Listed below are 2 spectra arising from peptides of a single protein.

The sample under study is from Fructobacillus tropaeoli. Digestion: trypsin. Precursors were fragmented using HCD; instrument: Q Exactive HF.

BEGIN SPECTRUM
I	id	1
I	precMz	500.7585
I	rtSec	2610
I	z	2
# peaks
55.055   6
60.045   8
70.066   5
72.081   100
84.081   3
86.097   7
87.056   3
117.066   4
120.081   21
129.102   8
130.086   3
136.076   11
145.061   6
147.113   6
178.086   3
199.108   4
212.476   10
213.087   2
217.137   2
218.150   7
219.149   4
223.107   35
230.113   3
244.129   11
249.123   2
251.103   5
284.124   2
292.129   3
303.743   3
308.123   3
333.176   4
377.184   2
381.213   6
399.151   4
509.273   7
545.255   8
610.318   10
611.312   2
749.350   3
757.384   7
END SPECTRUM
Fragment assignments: 147.113 -> y1+, 218.150 -> y2+, 381.213 -> y3+, 509.273 -> y5+, 610.318 -> y6+, 757.384 -> y7+, 145.061 -> b2+, 244.129 -> b3+, 129.102 -> y1-H2O+, 130.086 -> y1-NH3+, 60.045 -> a1+, 117.066 -> a2+, 230.113 -> internal TGA, 249.123 -> internal FT, 292.129 -> internal GAY, 377.184 -> internal FTGA, 72.081 -> imm V, 84.081 -> imm K-NH3, 120.081 -> imm F, 136.076 -> imm Y
Proposed peptide: SGVFTGAYAK
Reliability: 0.99

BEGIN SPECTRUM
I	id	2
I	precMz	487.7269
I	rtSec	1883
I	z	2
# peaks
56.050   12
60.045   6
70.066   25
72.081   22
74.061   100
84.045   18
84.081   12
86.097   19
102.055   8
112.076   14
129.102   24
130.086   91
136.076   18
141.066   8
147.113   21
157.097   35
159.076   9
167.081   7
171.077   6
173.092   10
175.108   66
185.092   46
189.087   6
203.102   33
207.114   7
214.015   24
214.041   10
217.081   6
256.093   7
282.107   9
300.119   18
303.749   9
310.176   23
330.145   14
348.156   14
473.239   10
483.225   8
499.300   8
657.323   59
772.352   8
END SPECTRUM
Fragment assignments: 147.113 -> y1+, 310.176 -> y2+, 473.239 -> y3+, 657.323 -> y5+, 772.352 -> y6+, 203.102 -> b2+, 129.102 -> y1-H2O+, 130.086 -> y1-NH3+, 185.092 -> b2-H2O+, 300.119 -> b3-H2O+, 74.061 -> a1+, 175.108 -> a2+, 189.087 -> internal TD-CO, 217.081 -> internal TD, 330.145 -> internal PSY-H2O, 348.156 -> internal PSY, 60.045 -> imm S, 70.066 -> imm P, 84.081 -> imm K-NH3, 136.076 -> imm Y
Proposed peptide: TTDPSYYK
Reliability: 0.99

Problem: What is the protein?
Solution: Leucine--tRNA ligase (leuS, A0ABN9YPF6).

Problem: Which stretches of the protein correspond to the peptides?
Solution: TTDPSYYK (126-133), SGVFTGAYAK (305-314).

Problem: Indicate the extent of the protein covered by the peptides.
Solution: 18 of 810 amino acid residues (2%).